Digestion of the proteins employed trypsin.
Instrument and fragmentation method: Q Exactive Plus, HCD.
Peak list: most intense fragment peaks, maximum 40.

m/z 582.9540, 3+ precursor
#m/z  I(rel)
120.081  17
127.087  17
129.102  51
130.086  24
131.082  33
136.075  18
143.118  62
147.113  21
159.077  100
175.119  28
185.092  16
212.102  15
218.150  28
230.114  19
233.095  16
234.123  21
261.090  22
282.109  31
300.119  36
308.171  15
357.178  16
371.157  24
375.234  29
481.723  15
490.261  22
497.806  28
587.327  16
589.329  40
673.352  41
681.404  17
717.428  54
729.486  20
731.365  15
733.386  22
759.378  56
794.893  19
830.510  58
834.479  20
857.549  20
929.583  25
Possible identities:
1. TGAGDGDDEVLKVDLSR [99%]
Modifications: none; Molecular formula: C71H119N21O30; Calculated mass: 1745.8432 Da; Matched intensity: 48%; Bonds covered: 11 of 16; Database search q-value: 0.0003; Observed mass: 1745.840 Da; Residues whose order the peaks leave open: T1-G2, G4-D5, G6-D7, D8-E9, L15-S16
Peak labels: a2 = 131.082 | b2 = 159.077 | y1 = 175.119 | b3-H2O = 212.102 | b3 = 230.114 | y3 = 375.234 | y4 = 490.261 | y10++ = 587.327 | y5 = 589.329 | y12++ = 673.352 | y6 = 717.428 | y14++ = 759.378 | y15++ = 794.893 | y7 = 830.510 | y8 = 929.583